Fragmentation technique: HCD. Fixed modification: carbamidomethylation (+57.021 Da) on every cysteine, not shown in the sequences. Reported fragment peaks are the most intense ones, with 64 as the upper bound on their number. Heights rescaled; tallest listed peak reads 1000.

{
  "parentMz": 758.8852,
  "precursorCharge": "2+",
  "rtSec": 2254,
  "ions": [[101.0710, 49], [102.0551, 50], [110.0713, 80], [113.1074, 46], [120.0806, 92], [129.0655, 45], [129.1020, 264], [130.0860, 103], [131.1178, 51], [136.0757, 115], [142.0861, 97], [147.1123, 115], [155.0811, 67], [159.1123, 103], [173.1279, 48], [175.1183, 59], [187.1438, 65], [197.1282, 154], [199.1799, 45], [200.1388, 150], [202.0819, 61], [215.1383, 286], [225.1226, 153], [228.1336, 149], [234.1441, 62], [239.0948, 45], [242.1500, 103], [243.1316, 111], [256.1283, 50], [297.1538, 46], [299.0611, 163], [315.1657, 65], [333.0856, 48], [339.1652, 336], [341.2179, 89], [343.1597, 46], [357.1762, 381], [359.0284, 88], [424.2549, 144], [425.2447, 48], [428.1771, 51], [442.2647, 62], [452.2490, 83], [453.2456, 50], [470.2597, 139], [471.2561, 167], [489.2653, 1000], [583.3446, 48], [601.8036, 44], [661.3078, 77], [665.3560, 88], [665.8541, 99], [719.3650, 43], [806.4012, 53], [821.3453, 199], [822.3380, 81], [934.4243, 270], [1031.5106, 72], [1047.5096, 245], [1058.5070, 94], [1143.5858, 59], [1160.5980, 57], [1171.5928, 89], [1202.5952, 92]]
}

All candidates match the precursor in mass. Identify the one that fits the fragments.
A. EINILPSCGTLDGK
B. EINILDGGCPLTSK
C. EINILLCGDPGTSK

Candidate C.

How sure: 0.99
Peak identities:
- a1, 102.0551
- y1-H2O, 129.1020
- y1-NH3, 130.0860
- y1, 147.1123
- PG internal, 155.0811
- IN-CO internal, 200.1388
- a2, 215.1383
- b2-H2O, 225.1226
- IN internal, 228.1336
- y2, 234.1441
- b2, 243.1316
- PGT internal, 256.1283
- CGD internal, 333.0856
- b3-H2O, 339.1652
- INI internal, 341.2179
- PGTS internal, 343.1597
- b3, 357.1762
- a4, 442.2647
- b4-H2O, 452.2490
- b4, 470.2597
- y5-H2O, 471.2561
- y5, 489.2653
- b5, 583.3446
- y7, 661.3078
- y8, 821.3453
- y9, 934.4243
- y10, 1047.5096
- y11, 1160.5980